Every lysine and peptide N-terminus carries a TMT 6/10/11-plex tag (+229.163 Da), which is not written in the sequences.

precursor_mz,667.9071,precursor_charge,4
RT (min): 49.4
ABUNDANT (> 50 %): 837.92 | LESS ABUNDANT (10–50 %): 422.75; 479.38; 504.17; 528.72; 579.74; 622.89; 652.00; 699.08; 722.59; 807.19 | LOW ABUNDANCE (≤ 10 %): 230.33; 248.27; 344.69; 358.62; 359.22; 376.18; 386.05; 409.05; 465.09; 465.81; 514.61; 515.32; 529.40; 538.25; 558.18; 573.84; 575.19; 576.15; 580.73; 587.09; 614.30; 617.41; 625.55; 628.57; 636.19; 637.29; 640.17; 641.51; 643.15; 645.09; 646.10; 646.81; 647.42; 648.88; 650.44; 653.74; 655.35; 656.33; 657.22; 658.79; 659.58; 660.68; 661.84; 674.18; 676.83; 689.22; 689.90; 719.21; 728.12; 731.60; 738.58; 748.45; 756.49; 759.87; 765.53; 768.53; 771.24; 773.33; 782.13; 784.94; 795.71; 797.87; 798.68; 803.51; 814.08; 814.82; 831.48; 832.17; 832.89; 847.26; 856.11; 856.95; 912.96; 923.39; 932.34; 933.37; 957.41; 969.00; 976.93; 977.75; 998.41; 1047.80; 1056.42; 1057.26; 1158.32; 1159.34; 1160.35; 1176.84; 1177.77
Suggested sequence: KEQIVPKPEEEVAQK [0.99]
PTMs: only the fixed ones
Elemental formula: C109[13C]16H210N24[15N]4O34
Precursor error: +0.4 ppm
Protein match: Large ribosomal subunit protein uL22 (RPL17, P18621)
Taxon: Homo sapiens
Observed mass: 2667.599 Da
Residues the ladder does not order: K1-E2, P6-E9
Explained peaks:
mz,ion
376.18,y1 +K
504.17,y2 +Q
575.19,y3 +A
674.18,y4 +V
932.34,y6 +EE
807.19,y10²⁺
912.96,y12²⁺ +IV
652.00,y13³⁺ +Q
422.75,b3²⁺ +KEQ
957.41,b4 +I
479.38,b4²⁺
1056.42,b5 +V
528.72,b5²⁺
622.89,b10³⁺
722.59,b13³⁺ +EVA
579.74,y8²⁺ or b9³⁺
699.08,b12³⁺ or b2-NH3
576.15,y3 iso1

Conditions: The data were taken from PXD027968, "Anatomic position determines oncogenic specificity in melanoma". The biological source of the sample is Homo sapiens. Proteins were digested with trypsin. Instrument: Orbitrap Fusion Lumos; fragmentation: CID. MS2 resolution: low (0.5 m/z tolerance).